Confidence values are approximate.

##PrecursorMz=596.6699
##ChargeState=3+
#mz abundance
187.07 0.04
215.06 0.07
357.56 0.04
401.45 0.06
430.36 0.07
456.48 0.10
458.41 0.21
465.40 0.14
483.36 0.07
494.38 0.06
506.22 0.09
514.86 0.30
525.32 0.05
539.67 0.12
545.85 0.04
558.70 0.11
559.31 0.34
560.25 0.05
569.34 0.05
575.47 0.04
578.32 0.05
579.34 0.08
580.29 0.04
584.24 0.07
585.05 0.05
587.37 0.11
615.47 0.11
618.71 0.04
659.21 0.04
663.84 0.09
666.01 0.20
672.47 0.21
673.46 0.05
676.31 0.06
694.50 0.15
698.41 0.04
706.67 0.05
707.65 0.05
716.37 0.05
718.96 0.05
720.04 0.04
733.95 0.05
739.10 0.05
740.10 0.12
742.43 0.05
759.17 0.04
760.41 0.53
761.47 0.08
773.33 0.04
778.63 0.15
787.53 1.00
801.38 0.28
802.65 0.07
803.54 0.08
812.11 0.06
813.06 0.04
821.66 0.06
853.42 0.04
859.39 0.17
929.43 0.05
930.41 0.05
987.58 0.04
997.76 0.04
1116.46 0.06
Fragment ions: y4 at 458.41; y5 at 559.31; y6 at 672.47; y7 at 801.38; y8 at 929.43; y8^2 at 465.40; y9^2 at 514.86; y12^2 at 694.50; y13^2 at 787.53; b2 at 215.06; b6 at 760.41; b7 at 859.39; b7^2 at 430.36; b8 at 987.58; b8^2 at 494.38; b9 at 1116.46; b9^2 at 558.70; b10^2 at 615.47; b11^2 at 666.01; b14^2 at 821.66; y8-H2O^2 at 456.48; y13-H2O^2 at 778.63; b6-H2O at 742.43; a2 at 187.07; y9-H2O^2 or y9-NH3^2 at 506.22; y5 13C at 560.25; y6 13C at 673.46; b6 13C at 761.47
Rank 1: TIWPYVVQEITPTLK
Probability: 0.99
Chemical formula: C86H134N18O23; Mass error: +0.5 ppm; Cleavages seen: 9 of 14; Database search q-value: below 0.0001; Species: Bemisia tabaci; Observed mass: 1786.988 Da

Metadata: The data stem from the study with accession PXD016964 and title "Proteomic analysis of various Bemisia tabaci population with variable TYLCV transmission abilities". Sample source (organism): Bemisia tabaci. The sample: material: whole adult insects; medium: cotton seedlings. Enzyme: trypsin. Spectra from LTQ Orbitrap Velos. Low-resolution MS/MS; allow 0.5 m/z on fragment masses.